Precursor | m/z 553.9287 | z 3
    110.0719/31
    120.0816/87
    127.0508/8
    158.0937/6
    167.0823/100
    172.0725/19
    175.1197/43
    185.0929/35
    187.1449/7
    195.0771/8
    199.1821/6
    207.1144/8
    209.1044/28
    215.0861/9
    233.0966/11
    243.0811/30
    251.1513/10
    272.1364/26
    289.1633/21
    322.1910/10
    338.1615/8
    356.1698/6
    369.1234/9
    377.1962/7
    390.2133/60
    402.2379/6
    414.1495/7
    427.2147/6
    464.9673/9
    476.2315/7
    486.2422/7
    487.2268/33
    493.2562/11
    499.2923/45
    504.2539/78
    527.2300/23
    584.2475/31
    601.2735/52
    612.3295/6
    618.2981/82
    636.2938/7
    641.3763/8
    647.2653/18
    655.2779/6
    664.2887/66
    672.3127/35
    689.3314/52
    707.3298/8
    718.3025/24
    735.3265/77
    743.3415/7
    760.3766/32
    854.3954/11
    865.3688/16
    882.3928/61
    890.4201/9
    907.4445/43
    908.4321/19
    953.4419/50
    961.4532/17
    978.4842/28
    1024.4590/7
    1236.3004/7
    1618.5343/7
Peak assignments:
- imm. H, 110.0719
- imm. F, 120.0816
- y1-NH3, 158.0937
- y1, 175.1197
- int. HA, 209.1044
- b2-NH3, 243.0811
- int. LH, 251.1513
- y2-NH3, 272.1364
- y2, 289.1633
- int. LHA, 322.1910
- y3, 390.2133
- b4-H2O, 414.1495
- int. HAFA, 427.2147
- y4-H2O, 486.2422
- y4-NH3, 487.2268
- y4, 504.2539
- b5-H2O, 527.2300
- y5-NH3, 601.2735
- y5, 618.2981
- b6-H2O, 664.2887
- y6-NH3, 672.3127
- y6, 689.3314
- b7-H2O, 735.3265
- b14^2, 743.3415
- y7, 760.3766
- b8-H2O, 882.3928
- y8-NH3, 890.4201
- y8, 907.4445
- b9-H2O, 953.4419
- y9-NH3, 961.4532
- y9, 978.4842
- b10-H2O, 1024.4590
ID: QMGN[Deamidated]LHAFAANNTNR 60%; else Q[Deamidated]MGNLHAFAANNTNR 40%
Localization is not certain.
Precursor neutral mass: 1658.764 Da

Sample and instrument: The biological material was derived from Homo sapiens. Precursor fragmentation: HCD.